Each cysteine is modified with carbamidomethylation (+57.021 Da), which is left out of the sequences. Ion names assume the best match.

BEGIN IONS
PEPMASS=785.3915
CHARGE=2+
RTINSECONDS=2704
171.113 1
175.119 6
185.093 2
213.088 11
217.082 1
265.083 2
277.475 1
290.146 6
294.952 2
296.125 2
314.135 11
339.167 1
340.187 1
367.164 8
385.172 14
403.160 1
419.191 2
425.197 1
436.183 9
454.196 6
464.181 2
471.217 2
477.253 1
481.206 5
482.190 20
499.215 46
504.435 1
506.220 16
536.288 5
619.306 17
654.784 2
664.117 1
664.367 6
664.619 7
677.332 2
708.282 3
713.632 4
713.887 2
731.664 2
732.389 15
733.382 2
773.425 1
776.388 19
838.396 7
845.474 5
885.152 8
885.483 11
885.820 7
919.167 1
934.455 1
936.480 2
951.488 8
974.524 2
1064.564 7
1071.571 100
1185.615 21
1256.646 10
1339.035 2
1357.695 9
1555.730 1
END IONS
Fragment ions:
y1: 175.119
a2: 185.093
b2: 213.088
internal DT: 217.082
y2: 290.146
b3-H2O: 296.125
b3: 314.135
internal PEL: 340.187
b4-H2O: 367.164
b4: 385.172
y3: 419.191
a5: 471.217
b5-H2O: 481.206
b5-NH3: 482.190
b5: 499.215
y4: 506.220
y9++: 536.288
y5: 619.306
b7-NH3: 708.282
y6: 732.389
parent-H2O++: 776.388
b8: 838.396
y7: 845.474
b9-NH3: 934.455
b9: 951.488
y8: 974.524
b10: 1064.564
y9: 1071.571
y10: 1185.615
y11: 1256.646
y12: 1357.695
What it could be: {"PDTANPELILSEDR": "99%"}
PTMs: none
Calculated mass: 1568.7682 Da
Precursor mass error: +0.1 ppm
Matched intensity: 81%
Cleavages seen: 12 of 13
Protein match: E3 ubiquitin-protein ligase TRIM11 (TRIM11, Q96F44)
Location: 293-306
Taxon: Homo sapiens
Precursor neutral mass: 1568.768 Da
Stretches of unproven order: P1-D2

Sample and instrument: Organism: Homo sapiens. The fragmentation method was HCD.